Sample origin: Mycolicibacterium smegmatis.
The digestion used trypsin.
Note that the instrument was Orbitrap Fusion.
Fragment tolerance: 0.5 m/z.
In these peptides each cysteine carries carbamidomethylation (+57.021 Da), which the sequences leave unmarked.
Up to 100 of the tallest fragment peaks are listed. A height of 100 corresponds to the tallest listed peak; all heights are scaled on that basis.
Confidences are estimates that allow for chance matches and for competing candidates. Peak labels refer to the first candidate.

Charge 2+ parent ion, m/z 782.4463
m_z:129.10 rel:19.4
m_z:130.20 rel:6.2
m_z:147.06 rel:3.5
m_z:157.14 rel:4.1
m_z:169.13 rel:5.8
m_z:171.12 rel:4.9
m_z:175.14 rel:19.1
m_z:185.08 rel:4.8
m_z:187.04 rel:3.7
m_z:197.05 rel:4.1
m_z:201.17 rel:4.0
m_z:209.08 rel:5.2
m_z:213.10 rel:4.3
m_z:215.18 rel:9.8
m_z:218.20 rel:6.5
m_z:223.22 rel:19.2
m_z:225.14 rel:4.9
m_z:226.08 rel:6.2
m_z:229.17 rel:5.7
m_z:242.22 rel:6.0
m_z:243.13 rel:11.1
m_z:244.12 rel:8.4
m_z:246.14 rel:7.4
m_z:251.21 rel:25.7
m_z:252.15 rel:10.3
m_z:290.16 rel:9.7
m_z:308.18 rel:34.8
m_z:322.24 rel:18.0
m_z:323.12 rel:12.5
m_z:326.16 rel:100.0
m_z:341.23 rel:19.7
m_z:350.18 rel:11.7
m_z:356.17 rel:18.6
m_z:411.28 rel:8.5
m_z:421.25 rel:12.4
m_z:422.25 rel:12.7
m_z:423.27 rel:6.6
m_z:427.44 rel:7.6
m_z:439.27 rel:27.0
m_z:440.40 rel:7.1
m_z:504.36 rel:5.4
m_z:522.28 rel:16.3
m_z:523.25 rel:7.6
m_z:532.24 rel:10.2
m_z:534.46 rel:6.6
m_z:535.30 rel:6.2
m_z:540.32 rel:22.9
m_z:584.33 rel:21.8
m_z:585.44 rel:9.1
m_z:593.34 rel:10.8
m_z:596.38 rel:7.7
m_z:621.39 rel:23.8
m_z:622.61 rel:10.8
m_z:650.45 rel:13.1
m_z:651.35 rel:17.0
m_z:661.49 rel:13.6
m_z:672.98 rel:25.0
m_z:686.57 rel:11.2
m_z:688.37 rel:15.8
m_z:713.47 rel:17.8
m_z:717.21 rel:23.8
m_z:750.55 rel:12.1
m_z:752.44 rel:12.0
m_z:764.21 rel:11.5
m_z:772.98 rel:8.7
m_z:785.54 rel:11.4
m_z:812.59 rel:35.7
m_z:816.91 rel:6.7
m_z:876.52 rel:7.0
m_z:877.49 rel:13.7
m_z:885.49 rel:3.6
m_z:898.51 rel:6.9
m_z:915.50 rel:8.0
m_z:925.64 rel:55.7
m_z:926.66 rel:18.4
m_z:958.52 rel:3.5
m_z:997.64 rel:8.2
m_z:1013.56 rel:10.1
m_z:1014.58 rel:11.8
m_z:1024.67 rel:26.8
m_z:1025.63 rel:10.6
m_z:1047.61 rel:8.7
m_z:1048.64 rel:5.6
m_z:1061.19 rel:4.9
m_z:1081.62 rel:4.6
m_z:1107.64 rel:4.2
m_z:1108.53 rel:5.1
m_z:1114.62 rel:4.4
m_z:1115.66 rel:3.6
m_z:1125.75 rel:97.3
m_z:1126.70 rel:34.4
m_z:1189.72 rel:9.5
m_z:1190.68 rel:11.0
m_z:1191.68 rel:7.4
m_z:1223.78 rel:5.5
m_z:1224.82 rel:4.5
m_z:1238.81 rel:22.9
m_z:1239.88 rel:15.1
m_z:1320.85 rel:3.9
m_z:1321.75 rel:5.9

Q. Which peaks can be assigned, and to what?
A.
147.06	y(1)
341.23	y(3)
584.33	y(5)
713.47	y(6)
812.59	y(7)
925.64	y(8)
1024.67	y(9)
1125.75	y(10)
1238.81	y(11)
688.37	y(12)²⁺
326.16	b(3)
439.27	b(4)
540.32	b(5)
752.44	b(7)
1223.78	b(11)
1320.85	b(12)
129.10	y(1)-H2O
1107.64	y(10)-H2O
171.12	b(2)-H2O
308.18	b(3)-H2O
421.25	b(4)-H2O
522.28	b(5)-H2O
621.39	b(6)-H2O
411.28	a(4)
440.40	b(4) iso1
523.25	b(5)-H2O iso1
585.44	y(5) iso1
926.66	y(8) iso1
1025.63	y(9) iso1
1126.70	y(10) iso1
1224.82	b(11) iso1
1239.88	y(11) iso1

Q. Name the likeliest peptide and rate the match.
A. TSHITVIVESRPPK
Assignment confidence: confident, 99%
Next best: none

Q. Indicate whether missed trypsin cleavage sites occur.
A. No site was missed.

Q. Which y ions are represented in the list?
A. y1, y3, y5, y6, y7, y8, y9, y10, y11 and y12.

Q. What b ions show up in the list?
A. b3, b4, b5, b7, b11 and b12.

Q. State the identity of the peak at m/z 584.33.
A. The peak at m/z 584.33 is assigned to y(5), which represents the last 5 residues (SRPPK), charge 1+.